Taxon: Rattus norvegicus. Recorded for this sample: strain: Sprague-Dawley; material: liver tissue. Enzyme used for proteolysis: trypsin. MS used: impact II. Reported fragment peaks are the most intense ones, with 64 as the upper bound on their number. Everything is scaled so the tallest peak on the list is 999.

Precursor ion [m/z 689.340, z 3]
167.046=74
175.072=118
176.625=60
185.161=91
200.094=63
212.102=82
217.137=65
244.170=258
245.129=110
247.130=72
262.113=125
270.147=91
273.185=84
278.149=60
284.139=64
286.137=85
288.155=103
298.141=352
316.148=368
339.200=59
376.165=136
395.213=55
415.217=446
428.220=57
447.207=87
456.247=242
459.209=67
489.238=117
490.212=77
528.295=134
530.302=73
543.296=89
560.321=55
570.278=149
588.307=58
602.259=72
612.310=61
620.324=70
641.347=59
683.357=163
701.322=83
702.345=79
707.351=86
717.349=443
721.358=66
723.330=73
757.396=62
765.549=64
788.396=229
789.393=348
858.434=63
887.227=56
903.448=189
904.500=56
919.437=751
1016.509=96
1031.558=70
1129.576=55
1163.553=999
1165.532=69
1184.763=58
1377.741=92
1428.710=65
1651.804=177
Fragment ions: y2 = 244.170 | y4 = 456.247 | y5 = 570.278 | y6 = 717.349 | y7 = 788.396 | y8 = 919.437 | y10 = 1163.553 | y14 = 1651.804 | b3 = 316.148 | b4 = 415.217 | b5 = 528.295 | b8 = 903.448 | b3-H2O = 298.141 | b10-H2O = 1129.576 | a2 = 175.072 | a3 = 288.155 | int(NP) = 212.102 | int(PF) = 245.129 | int(PFM) = 376.165 | int(PFMA) = 447.207 | int(NPFM) = 490.212
First choice: DSIVLNFNPFMAFNPDPK
Assignment confidence: 99%
Mods: none; Matched intensity: 61%; Bonds covered: 10 of 17; Species: Rattus norvegicus; Stretches of unproven order: D1-I3, N6-N8, P9-F10, P15-D16, P17-K18